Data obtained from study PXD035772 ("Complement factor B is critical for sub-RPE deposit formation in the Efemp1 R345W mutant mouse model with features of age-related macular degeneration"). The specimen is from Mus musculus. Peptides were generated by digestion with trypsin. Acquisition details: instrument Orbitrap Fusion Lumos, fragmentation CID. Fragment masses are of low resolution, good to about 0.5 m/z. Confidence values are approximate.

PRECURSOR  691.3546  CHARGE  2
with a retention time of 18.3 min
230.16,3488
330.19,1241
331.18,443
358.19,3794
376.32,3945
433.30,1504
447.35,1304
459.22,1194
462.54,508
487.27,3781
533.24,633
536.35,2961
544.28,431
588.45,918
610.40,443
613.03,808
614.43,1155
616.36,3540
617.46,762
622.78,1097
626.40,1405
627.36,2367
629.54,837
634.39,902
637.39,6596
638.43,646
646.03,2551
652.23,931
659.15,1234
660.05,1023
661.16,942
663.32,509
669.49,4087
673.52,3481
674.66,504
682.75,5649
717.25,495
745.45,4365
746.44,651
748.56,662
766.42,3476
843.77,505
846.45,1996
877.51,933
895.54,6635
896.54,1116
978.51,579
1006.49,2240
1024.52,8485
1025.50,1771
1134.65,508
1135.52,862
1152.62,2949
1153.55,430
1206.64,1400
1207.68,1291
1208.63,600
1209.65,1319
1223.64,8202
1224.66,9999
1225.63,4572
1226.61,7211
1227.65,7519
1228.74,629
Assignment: [TMT6plex]-QEEETC[Carbamidomethyl]K[TMT6plex]
Match confidence: 99%
Calculated mass: 1380.6961 Da | Mass error: -1.0 ppm | Backbone bonds with an ion: 6 of 6 | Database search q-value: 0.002 | Protein: Remodeling and spacing factor 1 (Rsf1, E9PWW9) | Location: 424-430 | Protein's organism: Mus musculus | Precursor neutral mass: 1380.695 Da | Order not shown by the fragments: none
Annotated peaks: 376.32 is y1, 536.35 is y2, 637.39 is y3, 766.42 is y4, 895.54 is y5, 1024.52 is y6, 358.19 is b1, 487.27 is b2, 616.36 is b3, 745.45 is b4, 846.45 is b5, 1006.49 is b6, 748.56 is y4-H2O, 877.51 is y5-H2O, 330.19 is a1, 459.22 is a2, 588.45 is a3, 978.51 is a6, 682.75 is precursor-H2O 2+, 617.46 is b3 iso1, 638.43 is y3 iso1, 746.44 is b4 iso1, 896.54 is y5 iso1, 1025.50 is y6 iso1